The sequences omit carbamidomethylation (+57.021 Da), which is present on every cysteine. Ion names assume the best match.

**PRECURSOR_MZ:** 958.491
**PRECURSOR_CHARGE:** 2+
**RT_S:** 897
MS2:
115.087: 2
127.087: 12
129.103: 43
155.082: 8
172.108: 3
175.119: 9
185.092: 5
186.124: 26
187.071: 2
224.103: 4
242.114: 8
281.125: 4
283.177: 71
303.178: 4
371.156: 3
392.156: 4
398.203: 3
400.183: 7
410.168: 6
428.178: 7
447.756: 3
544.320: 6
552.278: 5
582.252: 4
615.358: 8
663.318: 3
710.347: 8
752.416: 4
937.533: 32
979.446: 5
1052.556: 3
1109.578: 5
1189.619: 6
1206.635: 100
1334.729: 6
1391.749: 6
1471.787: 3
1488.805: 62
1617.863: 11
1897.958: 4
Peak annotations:
  175.119 y1 +R
  303.178 y3 +GA
  544.320 y6 +GLA
  615.358 y7 +A
  752.416 y8 +H
  937.533 y10 +KG
  1052.556 y11 +D
  1109.578 y12 +G
  1206.635 y13 +P
  1334.729 y14 +K
  1391.749 y15 +G
  1488.805 y16 +P
  155.082 b2 +GP
  242.114 b3 +S
  428.178 b5 +GE
  582.252 b7 +PG
  710.347 b8 +K
  979.446 b11 +PGD
  1471.787 y16-NH3
  224.103 b3-H2O
  281.125 b4-H2O
  410.168 b5-H2O
  127.087 a2
  400.183 a5
  185.092 internal PS
  186.124 internal GK
  187.071 internal GE
  283.177 internal PGK
  371.156 internal PSGE
  398.203 internal KPGD
  552.278 internal PGKPGD
Proposed peptide: GPSGEPGKPGDKGHAGLAGAR, 99%
PTMs: none; Intensity explained: 84%; Cleavages seen: 14 of 20; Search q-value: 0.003; Source protein: Collagen type I alpha 2 chain (COL1A2, F6RTI8); Position in protein: 497-517; Protein's organism: Equus caballus; Neutral mass: 1914.967 Da

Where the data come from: This one is from Equus caballus. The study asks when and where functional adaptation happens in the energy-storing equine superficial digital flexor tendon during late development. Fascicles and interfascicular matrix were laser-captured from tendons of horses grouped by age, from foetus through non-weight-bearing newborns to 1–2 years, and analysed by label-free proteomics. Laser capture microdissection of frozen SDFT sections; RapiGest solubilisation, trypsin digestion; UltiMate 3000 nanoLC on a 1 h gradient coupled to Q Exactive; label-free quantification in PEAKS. Sample details: material: superficial digital flexor tendon fascicles; time: 1-2 years. Digest: trypsin. What were the spectra measured on? Q Exactive.